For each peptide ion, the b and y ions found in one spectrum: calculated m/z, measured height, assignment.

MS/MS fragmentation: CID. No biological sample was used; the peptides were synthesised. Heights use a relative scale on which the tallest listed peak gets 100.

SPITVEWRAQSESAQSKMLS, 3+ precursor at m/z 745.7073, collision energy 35
219.134 1 y2
283.154 1 y5 2+
298.176 3 b3
347.184 1 y6 2+
350.174 1 y3
399.224 3 b4
426.218 1 y8 2+
478.269 2 y4
485.261 4 b8 2+
498.292 3 b5
534.255 1 y10 2+
565.301 5 y5
584.809 7 b10 2+
598.285 3 y11 2+
627.335 7 b6
628.325 8 b11 2+
633.803 1 y12 2+
692.846 29 b12 2+
693.360 29 y6
736.362 7 b13 2+
764.397 4 y7
771.881 3 b14 2+
804.894 22 y14 2+
813.414 2 b7
835.910 15 b15 2+
851.429 8 y8
869.415 39 y15 2+
879.426 7 b16 2+
918.949 31 y16 2+
943.474 36 b17 2+
969.473 57 y17 2+
969.515 57 b8
980.472 2 y9
1008.994 100 b18 2+
1026.015 17 y18 2+
1040.552 3 b9
1065.536 36 b19 2+
1067.504 7 y10
1074.541 1 y19 2+
1168.611 2 b10
1195.562 1 y11
1255.643 1 b11
1266.599 1 y12
1384.686 2 b12
1422.701 1 y13
1471.718 1 b13
1542.755 1 b14
1670.813 1 b15

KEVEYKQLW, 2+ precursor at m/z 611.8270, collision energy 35
205.097 35 y1
258.145 13 b2
318.181 36 y2
325.163 2 b5 2+
357.213 18 b3
369.203 3 y5 2+
389.211 4 b6 2+
446.240 11 y3
453.240 7 b7 2+
486.256 36 b4
509.782 100 b8 2+
574.335 32 y4
649.319 52 b5
737.398 47 y5
777.414 42 b6
866.441 27 y6
905.473 35 b7
965.509 52 y7
1018.557 53 b8
1094.552 52 y8

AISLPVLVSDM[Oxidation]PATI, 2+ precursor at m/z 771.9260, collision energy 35
233.150 1 y2
272.160 1 b3
304.187 1 y3
385.245 2 b4
401.239 5 y4
482.297 1 b5
548.275 1 y5
581.366 4 b6
663.302 8 y6
694.450 5 b7
750.334 100 y7
793.518 37 b8
849.402 11 y8
880.550 1 b9
962.486 8 y9
995.577 1 b10
1061.555 1 y10
1142.613 6 b11
1158.608 11 y11
1239.665 1 b12
1271.692 1 y12
1310.702 3 b13
1358.724 1 y13
1411.750 1 b14

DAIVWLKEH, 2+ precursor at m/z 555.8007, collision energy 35
156.077 2 y1
187.071 10 b2
285.119 7 y2
300.155 41 b3
356.692 7 y5 2+
399.224 17 b4
406.227 19 y6 2+
413.214 21 y3
462.769 19 y7 2+
478.266 4 b8 2+
498.287 42 y8 2+
526.298 47 y4
585.303 11 b5
698.387 13 b6
712.378 100 y5
811.446 64 y6
826.482 2 b7
924.530 4 y7
955.525 18 b8
995.567 1 y8

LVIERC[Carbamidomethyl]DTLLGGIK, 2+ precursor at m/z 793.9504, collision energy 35
260.197 6 y2
317.218 8 y3
326.244 1 b3
351.231 1 y7 2+
374.240 37 y4
455.286 2 b4
487.324 25 y5
494.250 4 b8 2+
550.792 7 b9 2+
566.811 33 y10 2+
600.408 13 y6
611.388 12 b5
631.332 7 y11 2+
635.845 4 b11 2+
664.356 28 b12 2+
687.874 27 y12 2+
701.456 86 y7
720.898 3 b13 2+
737.408 8 y13 2+
771.418 6 b6
816.483 8 y8
886.445 100 b7
976.513 17 y9
987.493 21 b8
1100.577 50 b9
1132.614 8 y10
1213.661 76 b10
1261.657 6 y11
1270.682 23 b11
1327.704 67 b12
1374.741 7 y12
1440.788 50 b13

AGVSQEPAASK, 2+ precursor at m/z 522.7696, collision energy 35
147.113 1 y1
228.134 15 b3
234.145 19 y2
237.140 1 y5 2+
305.182 7 y3
315.166 30 b4
365.690 3 y7 2+
376.219 5 y4
409.206 31 y8 2+
443.225 23 b5
458.740 73 y9 2+
473.272 80 y5
487.251 18 y10 2+
572.267 18 b6
602.314 82 y6
669.320 2 b7
730.373 70 y7
740.357 8 b8
811.394 30 b9
817.405 100 y8
898.427 9 b10
916.473 3 y9
973.495 1 y10

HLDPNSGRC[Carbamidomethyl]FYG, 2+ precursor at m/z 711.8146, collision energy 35
239.103 1 y2
251.150 26 b2
361.167 1 b7 2+
366.177 32 b3
380.166 1 y6 2+
386.171 1 y3
439.217 1 b8 2+
519.233 2 b9 2+
529.230 5 y9 2+
546.202 1 y4
577.273 3 b5
586.743 1 y10 2+
592.767 10 b10 2+
643.285 2 y11 2+
664.305 3 b6
674.299 25 b11 2+
721.326 1 b7
759.324 4 y6
846.356 2 y7
877.427 2 b8
960.399 3 y8
1037.458 1 b9
1057.452 100 y9
1172.479 48 y10
1184.527 1 b10
1285.563 8 y11

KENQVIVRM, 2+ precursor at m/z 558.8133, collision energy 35
258.145 8 b2
259.660 1 y4 2+
300.161 1 b5 2+
306.159 32 y2
309.194 5 y5 2+
372.188 7 b3
373.223 2 y6 2+
405.228 40 y3
406.237 5 b7 2+
430.245 2 y7 2+
484.288 56 b8 2+
494.766 9 y8 2+
500.246 9 b4
518.312 84 y4
599.315 12 b5
617.380 57 y5
712.399 16 b6
745.439 25 y6
811.467 18 b7
859.482 94 y7
967.568 2 b8
988.524 100 y8

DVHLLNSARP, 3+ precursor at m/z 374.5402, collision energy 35
136.589 1 y2 2+
176.584 1 b3 2+
215.103 9 b2
215.624 9 y4 2+
233.126 2 b4 2+
272.172 2 y2
272.646 63 y5 2+
289.668 15 b5 2+
329.188 4 y6 2+
343.209 80 y3
346.690 42 b6 2+
352.162 12 b3
385.730 2 y7 2+
425.725 18 b8 2+
430.241 100 y4
465.246 40 b4
503.775 74 b9 2+
503.793 74 y9 2+
544.284 29 y5
578.330 66 b5
657.368 1 y6
692.373 19 b6
770.452 1 y7
779.405 2 b7
850.442 1 b8

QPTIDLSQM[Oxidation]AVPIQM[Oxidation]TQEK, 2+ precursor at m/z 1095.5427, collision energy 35
327.166 1 b3
404.214 1 y3
440.250 1 b4
505.262 2 y4
545.284 1 y9 2+
555.277 1 b5
652.297 3 y5
654.320 1 y11 2+
668.361 1 b6
718.350 1 y12 2+
755.393 1 b7
780.356 6 y6
818.408 1 y14 2+
875.921 1 y15 2+
883.452 1 b8
893.440 1 y7
932.463 1 y16 2+
982.987 1 y17 2+
990.492 100 y8
1030.487 2 b9
1031.513 4 y18 2+
1089.561 1 y9
1101.525 1 b10
1160.598 4 y10
1200.593 20 b11
1297.646 1 b12
1307.633 3 y11
1410.730 2 b13
1435.692 2 y12
1522.724 4 y13
1538.788 1 b14
1635.808 2 y14
1685.824 1 b15
1750.835 2 y15
1786.871 1 b16
1863.919 1 y16
1964.967 1 y17

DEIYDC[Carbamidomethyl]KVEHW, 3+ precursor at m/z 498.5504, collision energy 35
205.097 9 y1
236.103 1 y3 2+
245.077 22 b2
342.156 3 y2
358.161 7 b3
429.700 9 y6 2+
471.199 10 y3
487.213 28 y7 2+
521.224 2 b4
568.745 36 y8 2+
570.267 2 y4
625.287 100 y9 2+
636.251 5 b5
645.277 18 b10 2+
689.808 2 y10 2+
698.362 1 y5
796.282 1 b6
973.420 1 y7
1152.488 1 b9